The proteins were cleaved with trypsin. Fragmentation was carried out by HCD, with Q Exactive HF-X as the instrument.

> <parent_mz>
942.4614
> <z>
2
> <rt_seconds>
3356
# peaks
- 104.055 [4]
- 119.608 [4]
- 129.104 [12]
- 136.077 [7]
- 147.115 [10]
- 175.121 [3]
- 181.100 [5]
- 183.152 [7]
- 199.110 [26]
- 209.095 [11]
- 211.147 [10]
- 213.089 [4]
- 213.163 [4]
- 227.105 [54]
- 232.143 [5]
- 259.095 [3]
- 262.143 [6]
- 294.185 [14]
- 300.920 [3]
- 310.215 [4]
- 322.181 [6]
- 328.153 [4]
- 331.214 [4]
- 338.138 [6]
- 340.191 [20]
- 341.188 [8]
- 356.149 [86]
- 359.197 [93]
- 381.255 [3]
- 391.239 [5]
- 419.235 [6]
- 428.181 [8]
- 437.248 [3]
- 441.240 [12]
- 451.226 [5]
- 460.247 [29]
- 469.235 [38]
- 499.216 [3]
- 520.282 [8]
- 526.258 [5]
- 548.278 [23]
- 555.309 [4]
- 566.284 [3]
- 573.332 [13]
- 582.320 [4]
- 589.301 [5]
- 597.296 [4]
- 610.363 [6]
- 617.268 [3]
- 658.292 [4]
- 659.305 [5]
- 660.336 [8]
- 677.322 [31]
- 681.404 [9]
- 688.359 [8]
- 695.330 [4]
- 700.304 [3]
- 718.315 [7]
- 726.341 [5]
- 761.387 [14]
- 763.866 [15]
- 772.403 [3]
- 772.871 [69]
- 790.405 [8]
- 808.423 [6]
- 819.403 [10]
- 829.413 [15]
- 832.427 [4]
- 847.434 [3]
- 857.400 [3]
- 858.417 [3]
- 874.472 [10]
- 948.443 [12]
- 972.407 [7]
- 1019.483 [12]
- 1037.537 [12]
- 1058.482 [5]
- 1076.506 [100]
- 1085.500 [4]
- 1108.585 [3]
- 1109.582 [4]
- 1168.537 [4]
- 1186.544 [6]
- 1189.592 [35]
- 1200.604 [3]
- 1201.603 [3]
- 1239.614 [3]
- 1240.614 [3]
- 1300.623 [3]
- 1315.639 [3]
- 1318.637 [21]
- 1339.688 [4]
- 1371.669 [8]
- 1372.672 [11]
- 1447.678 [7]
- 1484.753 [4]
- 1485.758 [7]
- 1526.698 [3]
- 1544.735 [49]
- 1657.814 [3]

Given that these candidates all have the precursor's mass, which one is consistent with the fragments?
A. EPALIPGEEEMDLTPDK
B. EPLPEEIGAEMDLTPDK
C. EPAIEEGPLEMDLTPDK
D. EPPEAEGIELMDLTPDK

B, namely EPLPEEIGAEMDLTPDK.

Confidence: near certain, 99%
Labelled peaks: 104.055 [imm. M], 129.104 [y1-H2O], 147.115 [y1], 183.152 [PL-CO internal], 199.110 [a2], 209.095 [b2-H2O], 211.147 [PL internal], 213.089 [PD internal], 227.105 [b2], 259.095 [EE internal], 262.143 [y2], 322.181 [b3-H2O], 338.138 [PEE-H2O internal], 340.191 [b3], 341.188 [y3-H2O], 356.149 [PEE internal], 359.197 [y3], 419.235 [b4-H2O], 437.248 [b4], 460.247 [y4], 469.235 [LPEE internal], 526.258 [PEEIG internal], 548.278 [b5-H2O], 566.284 [b5], 573.332 [y5], 597.296 [PEEIGA internal], 677.322 [b6-H2O], 688.359 [y6], 695.330 [b6], 763.866 [y14-H2O²⁺], 772.871 [y14²⁺], 790.405 [b7-H2O], 808.423 [b7], 819.403 [y7], 829.413 [y15²⁺], 847.434 [b8-H2O], 948.443 [y8], 1019.483 [y9], 1076.506 [y10], 1189.592 [y11], 1300.623 [y12-H2O], 1318.637 [y12], 1447.678 [y13], 1544.735 [y14], 1657.814 [y15]